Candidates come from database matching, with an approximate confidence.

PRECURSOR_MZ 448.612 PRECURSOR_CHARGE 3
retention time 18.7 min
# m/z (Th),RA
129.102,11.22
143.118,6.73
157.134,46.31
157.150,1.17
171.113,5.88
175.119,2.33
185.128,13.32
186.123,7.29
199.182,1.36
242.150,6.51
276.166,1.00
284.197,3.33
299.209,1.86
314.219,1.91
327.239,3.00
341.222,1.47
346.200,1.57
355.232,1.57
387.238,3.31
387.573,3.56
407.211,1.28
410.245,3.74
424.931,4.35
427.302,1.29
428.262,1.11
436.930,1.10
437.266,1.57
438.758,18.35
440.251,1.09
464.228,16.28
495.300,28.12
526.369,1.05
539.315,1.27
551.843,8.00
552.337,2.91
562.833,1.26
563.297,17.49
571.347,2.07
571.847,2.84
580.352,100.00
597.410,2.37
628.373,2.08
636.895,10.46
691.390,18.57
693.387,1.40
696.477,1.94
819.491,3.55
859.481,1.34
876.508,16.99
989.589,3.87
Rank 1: ALGLIGKKVGMTR, probability 99%
Molecular formula: C59H110N18O15S
Theoretical neutral mass: 1342.8119 Da
Share of listed intensity explained: 91%
Cleavages seen: 12 of 12
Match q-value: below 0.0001
Source protein: Large ribosomal subunit protein uL3 (rplC, B2UMU0)
Organism: Akkermansia muciniphila
Measured neutral mass: 1342.814 Da
Peak labels: 580.352 y11++ | 157.134 a2 | 495.300 y9++ | 691.390 y6 | 438.758 y8++ | 563.297 y5 | 876.508 y8 | 464.228 y4 | 185.128 b2 | 636.895 y12++ | 551.843 y10++ | 186.123 int(GK) | 143.118 int(LG-CO) | 242.150 b3 | 171.113 int(LG) | 424.931 y12+++ | 989.589 y9 | 410.245 y7++ | 387.573 y11+++ 13C | 819.491 y7 | 284.197 int(LGL) | 387.238 y11+++ | 327.239 a4 | 571.847 y11-H2O++ 13C | 175.119 y1 | 571.347 y11-H2O++ | 314.219 int(GKK) | 299.209 int(IGK) | 346.200 y6++ | 355.232 b4 | 859.481 y8-NH3 | 427.302 int(IGKK) | 407.211 y3 | 276.166 y2

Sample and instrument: The origin of the sample is Akkermansia muciniphila ATCC BAA-835. Conditions of this sample: strain: MucT (ATCC BAA-835); material: cells; medium: basal medium; treatment: vehicle control; time: 12 h. The proteins underwent trypsin digestion. The instrument in this experiment was Orbitrap Exploris 480; ions were fragmented by HCD.